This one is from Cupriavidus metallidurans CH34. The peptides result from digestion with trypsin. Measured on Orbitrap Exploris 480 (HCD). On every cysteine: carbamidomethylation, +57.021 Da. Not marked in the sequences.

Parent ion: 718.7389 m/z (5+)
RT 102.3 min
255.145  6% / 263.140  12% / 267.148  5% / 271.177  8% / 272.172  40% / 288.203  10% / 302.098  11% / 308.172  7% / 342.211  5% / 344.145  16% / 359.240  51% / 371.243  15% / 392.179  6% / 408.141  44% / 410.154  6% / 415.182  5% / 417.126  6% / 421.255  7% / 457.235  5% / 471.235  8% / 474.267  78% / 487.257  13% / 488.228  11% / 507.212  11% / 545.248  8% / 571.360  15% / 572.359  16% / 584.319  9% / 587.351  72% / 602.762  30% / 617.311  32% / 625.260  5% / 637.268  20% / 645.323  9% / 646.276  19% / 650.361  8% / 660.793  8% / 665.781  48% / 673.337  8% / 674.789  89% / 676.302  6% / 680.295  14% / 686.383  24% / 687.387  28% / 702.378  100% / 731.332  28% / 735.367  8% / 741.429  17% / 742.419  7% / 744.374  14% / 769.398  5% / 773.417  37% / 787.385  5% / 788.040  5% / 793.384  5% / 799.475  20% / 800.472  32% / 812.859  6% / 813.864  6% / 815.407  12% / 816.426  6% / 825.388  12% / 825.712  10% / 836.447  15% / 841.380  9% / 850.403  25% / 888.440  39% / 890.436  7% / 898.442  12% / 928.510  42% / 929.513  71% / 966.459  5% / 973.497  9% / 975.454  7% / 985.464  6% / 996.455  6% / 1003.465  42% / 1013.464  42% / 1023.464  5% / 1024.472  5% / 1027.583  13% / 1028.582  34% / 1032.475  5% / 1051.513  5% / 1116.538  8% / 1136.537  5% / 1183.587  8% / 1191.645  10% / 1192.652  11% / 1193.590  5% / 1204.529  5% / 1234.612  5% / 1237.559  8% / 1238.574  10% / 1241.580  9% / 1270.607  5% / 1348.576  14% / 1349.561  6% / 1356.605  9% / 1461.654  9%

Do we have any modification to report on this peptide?
No, there is none to report.

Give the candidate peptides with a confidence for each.
VAIDHHAACGGDSGIYGIHLGQEDLDDADLDAIR
Match confidence: confident
Alternative assignments: none

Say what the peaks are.
y2-NH3: 271.177
y2: 288.203
DDA internal: 302.098
GIH internal: 308.172
y3-NH3: 342.211
DLD internal: 344.145
y3: 359.240
LDDA internal: 415.182
DDAD internal: 417.126
GIHL internal: 421.255
y4-NH3: 457.235
YGIH internal: 471.235
y4: 474.267
b9++: 488.228
b11++: 545.248
y5: 587.351
b12++: 602.762
b13-H2O++: 637.268
b13++: 646.276
b14-H2O++: 665.781
b6: 673.337
b14++: 674.789
y6: 702.378
b15++: 731.332
b7: 744.374
y7: 773.417
b16++: 812.859
b8: 815.407
b24+++: 825.388
b17++: 841.380
y8: 888.440
y16++: 898.442
b19++: 966.459
b9: 975.454
y9-H2O: 985.464
y9: 1003.465
b10: 1032.475
b21++: 1051.513
y10: 1116.538
y22++: 1193.590
b12: 1204.529
b24++: 1237.559
y24-H2O++: 1270.607
b14: 1348.576
b15: 1461.654
Another precursor seems to contribute: DEYVELDSIVPR (2+, m/z 717.86): y2 272.172, y3 371.243, b3 408.141, b4 507.212, y5 571.360, y6 686.383, y8 928.510, y9 1027.583